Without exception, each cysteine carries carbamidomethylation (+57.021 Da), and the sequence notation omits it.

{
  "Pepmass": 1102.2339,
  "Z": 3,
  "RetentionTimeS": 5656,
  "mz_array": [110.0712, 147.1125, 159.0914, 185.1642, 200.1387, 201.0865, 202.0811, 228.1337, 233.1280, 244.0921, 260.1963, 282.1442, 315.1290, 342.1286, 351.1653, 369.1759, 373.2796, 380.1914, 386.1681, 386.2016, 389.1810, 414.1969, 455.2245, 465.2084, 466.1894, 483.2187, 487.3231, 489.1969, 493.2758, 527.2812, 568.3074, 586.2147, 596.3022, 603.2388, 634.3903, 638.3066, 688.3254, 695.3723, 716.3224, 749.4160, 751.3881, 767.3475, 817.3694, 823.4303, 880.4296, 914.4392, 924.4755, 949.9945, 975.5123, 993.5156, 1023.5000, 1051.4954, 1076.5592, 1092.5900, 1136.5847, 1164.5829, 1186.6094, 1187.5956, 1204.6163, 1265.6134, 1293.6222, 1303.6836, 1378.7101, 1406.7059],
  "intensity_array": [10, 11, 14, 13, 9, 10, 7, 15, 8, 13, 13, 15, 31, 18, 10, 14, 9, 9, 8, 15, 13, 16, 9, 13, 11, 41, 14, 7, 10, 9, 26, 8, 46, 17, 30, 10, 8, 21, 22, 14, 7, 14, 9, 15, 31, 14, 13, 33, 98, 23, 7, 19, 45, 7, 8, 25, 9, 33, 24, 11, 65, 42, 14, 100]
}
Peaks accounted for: 110.0712 (imm(H)), 147.1125 (y1), 200.1387 (internal QV-CO), 201.0865 (internal EA), 202.0811 (internal SN), 228.1337 (internal QV), 244.0921 (b3), 260.1963 (y2), 282.1442 (internal PPS), 315.1290 (b4), 342.1286 (internal PED), 369.1759 (internal PPSS), 373.2796 (y3), 380.1914 (internal HLE), 386.1681 (internal PSSN), 386.2016 (a5), 414.1969 (b5), 483.2187 (internal PPSSN), 487.3231 (y4), 489.1969 (internal PEDF), 493.2758 (internal HLEL), 527.2812 (b6), 596.3022 (internal PPSSNI), 603.2388 (internal PEDFN), 634.3903 (y5), 638.3066 (b12-H2O(2+)), 716.3224 (internal PEDFNL), 749.4160 (y6), 914.4392 (b9), 949.9945 (y17(2+)), 975.5123 (y8), 1023.5000 (a10), 1051.4954 (b10), 1076.5592 (y9), 1136.5847 (a11), 1164.5829 (b11), 1186.6094 (y10-H2O), 1187.5956 (y10-NH3), 1204.6163 (y10), 1293.6222 (b12), 1303.6836 (y11), 1378.7101 (a13), 1406.7059 (b13)
Suggested sequence: GGEAVLCQVHLELPPSSNIVQTPEDFNLLK
Match confidence: almost certain, 99%
Theoretical neutral mass: 3303.6809 Da
Precursor error: -0.3 ppm
Intensity explained: 78%
Protein match: Biotin--protein ligase (HLCS, P50747)
Protein positions: 325-354
Organism: Homo sapiens
Observed mass: 3303.680 Da

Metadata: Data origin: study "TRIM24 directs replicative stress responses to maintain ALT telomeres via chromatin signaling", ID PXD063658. The sample material stems from Homo sapiens. Recorded for this sample: material: cells; extract: streptavidin pull-down of biotinylated proteins. The sample was digested using trypsin. Spectra were recorded on Orbitrap Fusion Lumos using HCD fragmentation.